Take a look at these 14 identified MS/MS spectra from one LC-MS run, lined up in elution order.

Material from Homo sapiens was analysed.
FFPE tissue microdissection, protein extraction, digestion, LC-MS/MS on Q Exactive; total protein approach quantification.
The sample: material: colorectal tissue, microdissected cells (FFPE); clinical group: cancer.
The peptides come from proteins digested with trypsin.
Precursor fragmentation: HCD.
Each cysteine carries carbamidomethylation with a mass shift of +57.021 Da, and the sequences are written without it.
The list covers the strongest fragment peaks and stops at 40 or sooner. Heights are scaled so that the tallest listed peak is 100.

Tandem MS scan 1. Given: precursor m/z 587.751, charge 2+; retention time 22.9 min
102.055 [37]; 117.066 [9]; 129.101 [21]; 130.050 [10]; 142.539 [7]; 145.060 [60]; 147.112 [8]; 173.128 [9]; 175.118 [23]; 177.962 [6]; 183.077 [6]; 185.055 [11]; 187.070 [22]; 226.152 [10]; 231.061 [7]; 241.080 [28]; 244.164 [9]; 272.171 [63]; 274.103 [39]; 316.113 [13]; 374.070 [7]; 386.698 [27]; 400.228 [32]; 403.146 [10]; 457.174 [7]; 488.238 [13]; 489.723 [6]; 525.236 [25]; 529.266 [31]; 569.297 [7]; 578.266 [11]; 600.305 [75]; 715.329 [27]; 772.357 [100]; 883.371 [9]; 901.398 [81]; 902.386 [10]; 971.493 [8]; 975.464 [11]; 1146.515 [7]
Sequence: SGEEGDAEQPR
Assignment confidence: 99%
Mods: none; Elemental formula: C45H71N15O22; Cleavages seen: 9 of 10; Protein's organism: Homo sapiens; Observed mass: 1173.487 Da; Order not shown by the fragments: S1-G2
Assigned peaks: 102.055: imm E, 117.066: a_2, 145.060: b_2, 175.118: y_1, 187.070: internal-GE, 272.171: y_2, 274.103: b_3, 316.113: internal-GEE, 400.228: y_3, 403.146: b_4, 529.266: y_4, 600.305: y_5, 715.329: y_6, 772.357: y_7, 901.398: y_8

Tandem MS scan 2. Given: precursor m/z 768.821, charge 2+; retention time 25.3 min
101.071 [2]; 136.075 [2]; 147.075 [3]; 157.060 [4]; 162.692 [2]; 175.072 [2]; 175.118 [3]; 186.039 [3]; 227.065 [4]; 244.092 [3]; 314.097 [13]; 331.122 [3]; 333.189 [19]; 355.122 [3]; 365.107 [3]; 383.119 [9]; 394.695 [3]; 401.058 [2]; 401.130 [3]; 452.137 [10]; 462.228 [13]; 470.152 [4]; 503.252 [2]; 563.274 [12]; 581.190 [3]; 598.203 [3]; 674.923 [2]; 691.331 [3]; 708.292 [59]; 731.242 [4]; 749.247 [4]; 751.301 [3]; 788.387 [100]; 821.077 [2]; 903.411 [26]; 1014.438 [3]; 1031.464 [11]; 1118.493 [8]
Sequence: EN(+0.98)SSSQDPQTEGTR
Assignment confidence: 99%
Mods: deamidation on N2; Elemental formula: C58H93N19O30; Cleavages seen: 9 of 13; Protein's organism: Homo sapiens; Observed mass: 1535.627 Da; Order not shown by the fragments: E1-S4, G12-T13
Assigned peaks: 101.071: imm Q, 147.075: internal-SS-CO, 157.060: internal-SS-H2O, 175.072: internal-SS, 175.118: y_1, 227.065: b_2-H2O, 244.092: internal-QD, 314.097: b_3-H2O, 331.122: internal-SQD, 333.189: y_3, 394.695: y_7++, 401.130: b_4-H2O, 462.228: y_4, 563.274: y_5, 691.331: y_6, 731.242: b_7-H2O, 749.247: b_7, 788.387: y_7, 903.411: y_8, 1014.438: y_9-NH3, 1031.464: y_9, 1118.493: y_10

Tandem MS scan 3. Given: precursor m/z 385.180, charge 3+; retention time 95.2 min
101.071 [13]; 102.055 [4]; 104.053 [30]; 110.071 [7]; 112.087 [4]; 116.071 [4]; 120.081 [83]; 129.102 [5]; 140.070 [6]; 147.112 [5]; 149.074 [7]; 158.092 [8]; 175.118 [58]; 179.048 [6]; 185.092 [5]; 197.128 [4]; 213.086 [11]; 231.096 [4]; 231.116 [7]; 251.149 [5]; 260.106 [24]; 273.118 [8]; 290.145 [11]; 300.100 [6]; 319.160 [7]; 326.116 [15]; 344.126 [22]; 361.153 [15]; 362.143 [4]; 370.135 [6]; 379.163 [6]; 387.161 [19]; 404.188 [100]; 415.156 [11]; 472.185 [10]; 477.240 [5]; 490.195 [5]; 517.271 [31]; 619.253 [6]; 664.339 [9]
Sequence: ETMQFLNDR
Assignment confidence: 99%
Mods: none; Elemental formula: C48H76N14O17S; Cleavages seen: 6 of 8; Observed mass: 1152.518 Da; Order not shown by the fragments: E1-T2, M3-Q4
Assigned peaks: 101.071: imm Q, 102.055: a_1, 104.053: imm M, 112.087: imm R-NH3, 120.081: imm F, 158.092: y_1-NH3, 175.118: y_1, 213.086: b_2-H2O, 231.096: b_2, 260.106: internal-MQ, 273.118: y_2-NH3, 290.145: y_2, 344.126: b_3-H2O, 361.153: internal-TMQ, 387.161: y_3-NH3, 404.188: y_3, 472.185: b_4-H2O, 490.195: b_4, 517.271: y_4, 619.253: b_5-H2O, 664.339: y_5

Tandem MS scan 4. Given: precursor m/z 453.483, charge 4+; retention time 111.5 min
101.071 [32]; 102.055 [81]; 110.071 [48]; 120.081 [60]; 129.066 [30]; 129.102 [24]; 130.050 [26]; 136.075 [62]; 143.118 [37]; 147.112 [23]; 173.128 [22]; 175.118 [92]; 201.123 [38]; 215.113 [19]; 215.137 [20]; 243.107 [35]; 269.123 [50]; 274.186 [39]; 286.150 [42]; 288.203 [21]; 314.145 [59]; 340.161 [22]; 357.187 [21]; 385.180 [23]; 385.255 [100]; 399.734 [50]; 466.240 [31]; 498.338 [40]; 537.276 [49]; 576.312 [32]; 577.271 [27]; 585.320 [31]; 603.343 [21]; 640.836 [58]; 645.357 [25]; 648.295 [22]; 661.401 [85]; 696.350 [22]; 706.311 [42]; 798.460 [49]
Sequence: AGGGAAEQEELHYIPIR
Assignment confidence: 99%
Mods: none; Elemental formula: C79H123N23O26; Cleavages seen: 11 of 16; Protein's organism: Homo sapiens; Observed mass: 1809.903 Da; Order not shown by the fragments: A1-G2, E7-Q8, E9-L11
Assigned peaks: 101.071: a_2, 102.055: imm E, 110.071: imm H, 129.066: b_2, 136.075: imm Y, 175.118: y_1, 215.113: a_4, 243.107: b_4, 286.150: a_5, 288.203: y_2, 314.145: b_5, 357.187: a_6, 385.180: b_6, 385.255: y_3, 399.734: y_6++, 498.338: y_4, 576.312: y_9-H2O++, 585.320: y_9++, 640.836: y_10-NH3++, 661.401: y_5, 798.460: y_6

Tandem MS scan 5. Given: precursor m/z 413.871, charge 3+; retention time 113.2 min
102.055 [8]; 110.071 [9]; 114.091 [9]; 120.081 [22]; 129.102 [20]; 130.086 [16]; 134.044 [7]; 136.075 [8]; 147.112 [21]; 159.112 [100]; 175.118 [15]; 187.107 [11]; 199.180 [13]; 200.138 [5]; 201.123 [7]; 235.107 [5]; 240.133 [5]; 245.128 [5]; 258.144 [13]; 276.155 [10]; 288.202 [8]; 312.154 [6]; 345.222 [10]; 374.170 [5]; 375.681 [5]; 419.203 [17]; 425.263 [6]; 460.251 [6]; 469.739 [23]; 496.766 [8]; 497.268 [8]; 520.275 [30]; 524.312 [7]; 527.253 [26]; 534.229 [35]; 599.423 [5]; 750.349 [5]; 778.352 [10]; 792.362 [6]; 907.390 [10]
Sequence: SVDFRDPFEK
Assignment confidence: 99%
Mods: none; Elemental formula: C56H82N14O18; Cleavages seen: 5 of 9; Protein's organism: Homo sapiens; Observed mass: 1238.591 Da; Order not shown by the fragments: S1-V2, F4-D6, P7-F8
Assigned peaks: 102.055: imm E, 120.081: imm F, 129.102: y_1-H2O, 130.086: y_1-NH3, 147.112: y_1, 159.112: a_2, 187.107: b_2, 245.128: internal-PF, 258.144: y_2-H2O, 276.155: y_2, 374.170: internal-PFE, 419.203: internal-DFR, 469.739: y_7++, 520.275: y_4, 527.253: y_8++, 534.229: internal-DFRD

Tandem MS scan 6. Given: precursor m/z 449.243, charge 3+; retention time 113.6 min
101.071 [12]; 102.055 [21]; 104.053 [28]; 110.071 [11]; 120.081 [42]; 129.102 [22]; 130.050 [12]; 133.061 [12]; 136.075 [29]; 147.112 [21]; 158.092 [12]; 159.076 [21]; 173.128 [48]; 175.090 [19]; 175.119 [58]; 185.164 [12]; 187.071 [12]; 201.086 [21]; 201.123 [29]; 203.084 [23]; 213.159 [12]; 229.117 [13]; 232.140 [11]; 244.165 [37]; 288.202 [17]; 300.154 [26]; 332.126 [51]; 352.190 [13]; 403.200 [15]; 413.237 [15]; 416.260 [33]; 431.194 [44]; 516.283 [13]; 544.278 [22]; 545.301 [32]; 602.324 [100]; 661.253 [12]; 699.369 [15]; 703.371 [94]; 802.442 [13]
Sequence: MAEVLVTGEQLR
Assignment confidence: 99%
Mods: none; Elemental formula: C57H100N16O19S; Cleavages seen: 10 of 11; Protein's organism: Homo sapiens; Observed mass: 1344.707 Da; Order not shown by the fragments: M1-A2
Assigned peaks: 101.071: imm Q, 102.055: imm E, 104.053: imm M, 158.092: y_1-NH3, 159.076: internal-TG, 173.128: internal-VT-CO, 175.090: a_2, 175.119: y_1, 185.164: internal-VL-CO, 187.071: internal-GE, 201.086: internal-AE, 201.123: internal-VT, 203.084: b_2, 213.159: internal-VL, 229.117: internal-EV, 288.202: y_2, 300.154: internal-AEV, 332.126: b_3, 352.190: y_6++, 403.200: a_4, 413.237: internal-AEVL, 416.260: y_3, 431.194: b_4, 516.283: a_5, 544.278: b_5, 545.301: y_4, 602.324: y_5, 703.371: y_6, 802.442: y_7

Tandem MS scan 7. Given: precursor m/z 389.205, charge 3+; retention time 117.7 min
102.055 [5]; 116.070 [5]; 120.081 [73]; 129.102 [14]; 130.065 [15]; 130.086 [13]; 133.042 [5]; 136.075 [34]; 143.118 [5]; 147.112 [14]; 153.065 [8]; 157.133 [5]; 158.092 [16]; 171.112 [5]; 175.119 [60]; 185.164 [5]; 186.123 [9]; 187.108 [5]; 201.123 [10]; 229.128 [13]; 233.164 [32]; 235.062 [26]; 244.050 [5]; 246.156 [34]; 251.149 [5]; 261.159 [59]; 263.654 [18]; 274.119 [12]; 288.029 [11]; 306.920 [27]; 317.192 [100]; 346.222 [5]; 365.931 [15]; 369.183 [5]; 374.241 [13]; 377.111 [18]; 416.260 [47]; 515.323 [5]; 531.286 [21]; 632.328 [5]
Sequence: FLICTDVAAR
Assignment confidence: 99%
Mods: only the fixed ones; Elemental formula: C51H84N14O15S; Cleavages seen: 8 of 9; Protein's organism: Homo sapiens; Observed mass: 1164.593 Da; Order not shown by the fragments: F1-L2
Assigned peaks: 120.081: imm F, 133.042: imm C(cam), 143.118: internal-VA-CO, 158.092: y_1-NH3, 171.112: internal-VA, 175.119: y_1, 229.128: y_2-NH3, 233.164: a_2, 246.156: y_2, 261.159: b_2, 274.119: internal-IC, 317.192: y_3, 374.241: b_3, 377.111: internal-CTD, 416.260: y_4, 531.286: y_5, 632.328: y_6

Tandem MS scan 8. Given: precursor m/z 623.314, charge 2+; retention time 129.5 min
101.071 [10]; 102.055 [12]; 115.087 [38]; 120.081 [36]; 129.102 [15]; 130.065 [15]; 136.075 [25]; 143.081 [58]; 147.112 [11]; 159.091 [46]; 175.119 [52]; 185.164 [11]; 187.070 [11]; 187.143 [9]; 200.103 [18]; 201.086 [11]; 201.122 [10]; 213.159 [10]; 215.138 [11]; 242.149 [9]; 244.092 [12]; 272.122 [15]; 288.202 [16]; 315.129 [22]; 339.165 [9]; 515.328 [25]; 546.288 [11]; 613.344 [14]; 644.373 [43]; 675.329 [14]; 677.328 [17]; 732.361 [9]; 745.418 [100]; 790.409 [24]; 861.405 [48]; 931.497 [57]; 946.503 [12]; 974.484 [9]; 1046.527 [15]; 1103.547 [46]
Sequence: AAGDWTENLIR
Assignment confidence: 99%
Mods: none; Elemental formula: C54H84N16O18; Cleavages seen: 8 of 10; Protein's organism: Homo sapiens; Observed mass: 1244.613 Da; Order not shown by the fragments: N8-L9
Assigned peaks: 102.055: imm E, 115.087: a_2, 143.081: b_2, 159.091: imm W, 175.119: y_1, 200.103: b_3, 244.092: internal-EN, 288.202: y_2, 315.129: b_4, 515.328: y_4, 644.373: y_5, 745.418: y_6, 931.497: y_7, 1046.527: y_8, 1103.547: y_9

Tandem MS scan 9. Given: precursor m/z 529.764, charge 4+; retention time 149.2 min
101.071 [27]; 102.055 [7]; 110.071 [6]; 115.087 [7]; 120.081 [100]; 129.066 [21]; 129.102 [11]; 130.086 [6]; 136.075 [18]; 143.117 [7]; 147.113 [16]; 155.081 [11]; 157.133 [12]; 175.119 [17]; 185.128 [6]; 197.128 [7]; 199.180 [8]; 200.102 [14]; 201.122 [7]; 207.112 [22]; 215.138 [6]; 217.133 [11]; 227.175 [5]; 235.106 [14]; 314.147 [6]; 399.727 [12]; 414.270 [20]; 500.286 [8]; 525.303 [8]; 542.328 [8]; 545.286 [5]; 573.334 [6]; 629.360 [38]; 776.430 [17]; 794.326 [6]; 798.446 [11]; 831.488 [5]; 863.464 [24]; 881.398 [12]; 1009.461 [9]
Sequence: GAALDVHESEPFSFSQGPLK
Assignment confidence: 90%
Mods: none; Elemental formula: C95H142N24O31; Cleavages seen: 9 of 19; Protein's organism: Homo sapiens; Observed mass: 2115.027 Da; Order not shown by the fragments: G1-A2, L4-E10, P11-F12, G17-L19
Assigned peaks: 101.071: a_2, 102.055: imm E, 110.071: imm H, 120.081: imm F, 129.066: b_2, 129.102: y_1-H2O, 130.086: y_1-NH3, 147.113: y_1, 155.081: internal-GP, 157.133: internal-AL-CO, 185.128: internal-AL, 200.102: b_3, 207.112: internal-FS-CO, 235.106: internal-FS, 414.270: y_4, 525.303: y_5-NH3, 542.328: y_5, 545.286: y_10-H2O++, 629.360: y_6, 776.430: y_7, 863.464: y_8, 1009.461: b_10

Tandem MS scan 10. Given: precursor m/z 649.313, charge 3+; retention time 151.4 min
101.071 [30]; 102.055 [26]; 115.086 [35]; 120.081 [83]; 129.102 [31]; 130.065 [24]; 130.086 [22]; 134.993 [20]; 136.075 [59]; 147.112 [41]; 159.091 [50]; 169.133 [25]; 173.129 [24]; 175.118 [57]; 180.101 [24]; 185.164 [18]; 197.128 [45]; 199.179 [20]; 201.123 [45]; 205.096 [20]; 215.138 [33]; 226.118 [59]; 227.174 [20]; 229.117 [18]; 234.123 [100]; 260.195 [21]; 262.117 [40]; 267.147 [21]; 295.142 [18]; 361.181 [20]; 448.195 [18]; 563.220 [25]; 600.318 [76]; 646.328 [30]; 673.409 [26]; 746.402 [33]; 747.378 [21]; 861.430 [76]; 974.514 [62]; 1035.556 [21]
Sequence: NFWDPSPQLDTQQEIK
Assignment confidence: 99%
Mods: none; Elemental formula: C87H128N22O29; Cleavages seen: 9 of 15; Protein's organism: Homo sapiens; Observed mass: 1944.917 Da; Order not shown by the fragments: N1-F2, P5-S6, P7-Q8, T11-E14
Assigned peaks: 101.071: imm Q, 102.055: imm E, 120.081: imm F, 129.102: y_1-H2O, 130.086: y_1-NH3, 147.112: y_1, 159.091: imm W, 201.123: internal-LD-CO, 226.118: internal-PQ, 229.117: internal-LD, 234.123: a_2, 260.195: y_2, 262.117: b_2, 448.195: b_3, 563.220: b_4, 600.318: y_10++, 746.402: y_6, 861.430: y_7, 974.514: y_8

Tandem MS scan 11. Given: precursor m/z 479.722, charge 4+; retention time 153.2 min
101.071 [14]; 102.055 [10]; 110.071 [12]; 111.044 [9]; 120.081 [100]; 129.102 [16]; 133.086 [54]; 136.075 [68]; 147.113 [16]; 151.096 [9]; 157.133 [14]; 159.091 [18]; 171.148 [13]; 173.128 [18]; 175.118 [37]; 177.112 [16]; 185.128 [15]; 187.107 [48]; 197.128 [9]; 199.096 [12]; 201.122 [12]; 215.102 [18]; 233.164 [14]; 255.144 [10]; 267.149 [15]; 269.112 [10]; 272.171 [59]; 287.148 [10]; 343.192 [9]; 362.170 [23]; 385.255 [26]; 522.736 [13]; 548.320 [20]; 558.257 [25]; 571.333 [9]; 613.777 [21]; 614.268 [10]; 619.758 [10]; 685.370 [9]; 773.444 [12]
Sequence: DVFFYQADDEHYIPR via the M+1 peak
Assignment confidence: 90%
Mods: none; Elemental formula: C89H119N21O27; Cleavages seen: 9 of 14; Observed mass: 1914.859 Da (M+1 peak); Order not shown by the fragments: D1-V2, F4-Q6, D8-E10
Assigned peaks: 101.071: imm Q, 102.055: imm E, 110.071: imm H, 120.081: imm F, 136.075: imm Y, 175.118: y_1, 187.107: a_2, 215.102: b_2, 255.144: y_2-NH3, 272.171: y_2, 343.192: y_5++, 362.170: b_3, 385.255: y_3, 522.736: y_8++, 548.320: y_4, 558.257: y_9++, 613.777: y_10-NH3++, 685.370: y_5

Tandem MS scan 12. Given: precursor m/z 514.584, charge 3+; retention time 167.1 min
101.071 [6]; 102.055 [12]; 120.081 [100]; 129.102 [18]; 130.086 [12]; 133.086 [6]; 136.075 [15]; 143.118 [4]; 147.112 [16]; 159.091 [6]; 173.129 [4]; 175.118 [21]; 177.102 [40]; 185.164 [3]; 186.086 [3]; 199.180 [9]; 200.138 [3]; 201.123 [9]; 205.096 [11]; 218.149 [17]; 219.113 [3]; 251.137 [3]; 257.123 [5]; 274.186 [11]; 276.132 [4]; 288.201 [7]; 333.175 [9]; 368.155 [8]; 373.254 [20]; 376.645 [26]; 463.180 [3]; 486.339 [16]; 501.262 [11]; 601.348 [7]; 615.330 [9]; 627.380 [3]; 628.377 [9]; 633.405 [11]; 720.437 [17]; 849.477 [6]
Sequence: EAGQCFESFLVVR
Assignment confidence: 99%
Mods: only the fixed ones; Elemental formula: C68H104N18O21S; Cleavages seen: 7 of 12; Protein's organism: Homo sapiens; Observed mass: 1540.730 Da; Order not shown by the fragments: E1-F6
Assigned peaks: 101.071: imm Q, 102.055: a_1, 120.081: imm F, 175.118: y_1, 186.086: internal-GQ, 257.123: internal-AGQ, 274.186: y_2, 368.155: b_4-H2O, 373.254: y_3, 486.339: y_4, 633.405: y_5, 720.437: y_6, 849.477: y_7

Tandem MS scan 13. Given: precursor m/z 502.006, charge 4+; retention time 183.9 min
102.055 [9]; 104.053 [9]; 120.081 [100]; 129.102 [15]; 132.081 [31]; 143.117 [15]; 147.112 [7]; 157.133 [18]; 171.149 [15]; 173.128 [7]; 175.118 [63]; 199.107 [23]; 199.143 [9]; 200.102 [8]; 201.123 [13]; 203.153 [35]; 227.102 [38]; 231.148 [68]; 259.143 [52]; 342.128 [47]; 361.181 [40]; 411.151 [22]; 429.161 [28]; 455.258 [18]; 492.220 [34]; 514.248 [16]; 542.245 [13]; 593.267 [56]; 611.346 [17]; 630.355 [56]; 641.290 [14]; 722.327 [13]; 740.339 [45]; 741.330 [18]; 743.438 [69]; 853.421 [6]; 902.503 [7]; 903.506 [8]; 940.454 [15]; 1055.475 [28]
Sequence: VVAQGVGIPEDSIFTMADR
Assignment confidence: 99%
Mods: none; Elemental formula: C87H141N23O29S; Cleavages seen: 12 of 18; Protein's organism: Homo sapiens; Observed mass: 2003.995 Da; Order not shown by the fragments: A3-G5, V6-G7, P9-E10, A17-D18
Assigned peaks: 102.055: imm E, 104.053: imm M, 120.081: imm F, 171.149: a_2, 173.128: internal-SI-CO, 175.118: y_1, 199.107: internal-PE-CO, 199.143: b_2, 200.102: internal-AQ, 201.123: internal-SI, 227.102: internal-PE, 342.128: internal-PED, 361.181: y_3, 429.161: internal-PEDS, 455.258: b_5, 492.220: y_4, 542.245: internal-PEDSI, 593.267: y_5, 611.346: b_7, 641.290: y_11++, 722.327: y_6-H2O, 740.339: y_6, 853.421: y_7, 940.454: y_8, 1055.475: y_9

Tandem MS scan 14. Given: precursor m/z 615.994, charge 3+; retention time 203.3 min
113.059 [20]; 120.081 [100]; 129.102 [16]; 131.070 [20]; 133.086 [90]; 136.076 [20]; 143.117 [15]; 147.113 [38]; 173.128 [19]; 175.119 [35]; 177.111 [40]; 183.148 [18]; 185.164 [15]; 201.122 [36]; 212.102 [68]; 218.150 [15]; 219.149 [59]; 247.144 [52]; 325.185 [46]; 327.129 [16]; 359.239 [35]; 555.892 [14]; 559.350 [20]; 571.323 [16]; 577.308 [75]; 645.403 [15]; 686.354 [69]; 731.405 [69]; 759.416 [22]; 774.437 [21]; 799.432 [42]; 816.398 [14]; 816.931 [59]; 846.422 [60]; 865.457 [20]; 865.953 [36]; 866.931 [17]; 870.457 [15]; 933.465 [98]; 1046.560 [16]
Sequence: VFLDPNILSDDGTVALR via the M+1 peak
Assignment confidence: 90%
Mods: none; Elemental formula: C82H133N21O27; Cleavages seen: 9 of 16; Protein's organism: Homo sapiens; Observed mass: 1844.960 Da (M+1 peak); Order not shown by the fragments: V1-F2, L3-N6, D11-G12, T13-V14, A15-L16
Assigned peaks: 120.081: imm F, 173.128: internal-LS-CO, 175.119: y_1, 201.122: internal-LS, 212.102: internal-PN, 219.149: a_2, 247.144: b_2, 325.185: internal-PNI, 327.129: internal-DPN, 359.239: y_3, 559.350: y_5, 571.323: y_11-H2O++, 686.354: b_6, 731.405: y_7, 799.432: b_7, 846.422: y_8, 933.465: y_9, 1046.560: y_10